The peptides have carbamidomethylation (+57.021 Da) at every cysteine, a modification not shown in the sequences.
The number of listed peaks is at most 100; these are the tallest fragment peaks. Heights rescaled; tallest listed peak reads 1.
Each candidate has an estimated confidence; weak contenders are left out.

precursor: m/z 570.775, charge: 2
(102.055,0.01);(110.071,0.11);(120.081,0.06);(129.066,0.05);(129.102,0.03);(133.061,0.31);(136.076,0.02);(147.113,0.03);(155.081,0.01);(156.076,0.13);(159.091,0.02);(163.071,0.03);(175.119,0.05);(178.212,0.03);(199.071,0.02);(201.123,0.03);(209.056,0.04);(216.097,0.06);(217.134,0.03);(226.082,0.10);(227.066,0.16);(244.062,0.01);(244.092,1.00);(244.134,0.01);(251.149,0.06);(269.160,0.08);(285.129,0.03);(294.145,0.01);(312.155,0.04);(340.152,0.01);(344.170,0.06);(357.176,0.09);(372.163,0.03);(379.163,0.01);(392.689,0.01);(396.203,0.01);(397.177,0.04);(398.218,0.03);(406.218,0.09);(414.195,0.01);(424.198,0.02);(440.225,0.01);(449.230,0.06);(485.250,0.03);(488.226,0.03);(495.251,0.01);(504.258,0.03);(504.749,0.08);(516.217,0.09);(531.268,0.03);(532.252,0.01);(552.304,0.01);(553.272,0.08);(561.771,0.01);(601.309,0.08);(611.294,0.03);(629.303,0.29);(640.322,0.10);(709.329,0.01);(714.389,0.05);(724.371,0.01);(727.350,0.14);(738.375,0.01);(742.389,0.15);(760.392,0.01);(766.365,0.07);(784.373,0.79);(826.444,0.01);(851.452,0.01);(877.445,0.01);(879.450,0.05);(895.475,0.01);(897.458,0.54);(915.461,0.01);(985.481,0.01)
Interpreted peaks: y1 (156.076); y2 (269.160); y3 (406.218); y5 (640.322); y6 (727.350); y7 (784.373); y7 2+ (392.689); y8 (897.458); y8 2+ (449.230); b2 (244.092); b3 (357.176); b4 (414.195); y2-H2O (251.149); y7-H2O (766.365); y8-H2O (879.450); y8-H2O 2+ (440.225); y9-H2O 2+ (504.258); y9-NH3 2+ (504.749); b2-H2O (226.082); b2-NH3 (227.066); b3-NH3 (340.152); a2 (216.097); precursor-H2O 2+ (561.771); internal FH (285.129); internal SFH (372.163); internal GSSF (379.163); internal FHL (398.218); internal SFHL (485.250); imm(H) (110.071); imm(F) (120.081)
Likeliest peptide: DQLGSSFHLH
Certainty: firm
Next best: none
Formula: C50H73N15O16; Bond coverage: 7 of 9

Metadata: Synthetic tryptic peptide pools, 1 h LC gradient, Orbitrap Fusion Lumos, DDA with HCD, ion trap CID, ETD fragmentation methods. Recorded for this sample: run type: standard; material: synthetic tryptic peptide pool. Fragment ions were generated by HCD. The sample consists of synthetic peptides.